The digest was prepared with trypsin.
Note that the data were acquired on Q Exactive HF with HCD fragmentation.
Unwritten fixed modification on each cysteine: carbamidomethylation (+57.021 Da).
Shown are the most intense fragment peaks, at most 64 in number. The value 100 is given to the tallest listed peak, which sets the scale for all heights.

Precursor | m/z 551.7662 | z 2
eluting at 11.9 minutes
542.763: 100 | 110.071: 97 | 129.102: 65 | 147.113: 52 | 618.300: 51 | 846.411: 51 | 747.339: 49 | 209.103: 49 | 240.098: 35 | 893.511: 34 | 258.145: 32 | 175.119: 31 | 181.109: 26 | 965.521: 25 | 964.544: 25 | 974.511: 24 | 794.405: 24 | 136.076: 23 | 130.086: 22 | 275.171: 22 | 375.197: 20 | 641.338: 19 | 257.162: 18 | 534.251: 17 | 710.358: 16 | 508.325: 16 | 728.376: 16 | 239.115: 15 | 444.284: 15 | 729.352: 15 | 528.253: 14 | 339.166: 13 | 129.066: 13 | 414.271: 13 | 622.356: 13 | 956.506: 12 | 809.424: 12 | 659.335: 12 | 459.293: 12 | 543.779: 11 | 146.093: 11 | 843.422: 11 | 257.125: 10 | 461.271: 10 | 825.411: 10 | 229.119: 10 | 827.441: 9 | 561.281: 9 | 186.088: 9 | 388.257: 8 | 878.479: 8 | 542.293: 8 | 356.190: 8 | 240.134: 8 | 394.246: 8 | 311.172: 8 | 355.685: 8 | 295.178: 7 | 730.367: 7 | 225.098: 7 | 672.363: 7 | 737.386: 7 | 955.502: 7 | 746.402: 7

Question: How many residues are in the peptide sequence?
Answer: Peptide length = 9 residues.

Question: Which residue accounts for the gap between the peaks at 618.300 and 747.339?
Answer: They sit 129.039 apart, and that matches glutamate (E) (residue mass 129.043).

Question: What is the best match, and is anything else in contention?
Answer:
* QQVEGWAER [0.99]

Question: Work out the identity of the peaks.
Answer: 175.119 is y1 | 375.197 is y3 | 561.281 is y4 | 618.300 is y5 | 747.339 is y6 | 846.411 is y7 | 257.125 is b2 | 356.190 is b3 | 239.115 is b2-18 | 240.098 is b2-17 | 339.166 is b3-17 | 542.763 is precursor-18^2+
Probably mixed in: KTAIEEGQGDYALQK [z=3] - 147.113 is y1 | 275.171 is y2 | 388.257 is y3 | 414.271 is b4 | 459.293 is y4 | 622.356 is y5 | 737.386 is y6 | 794.405 is y7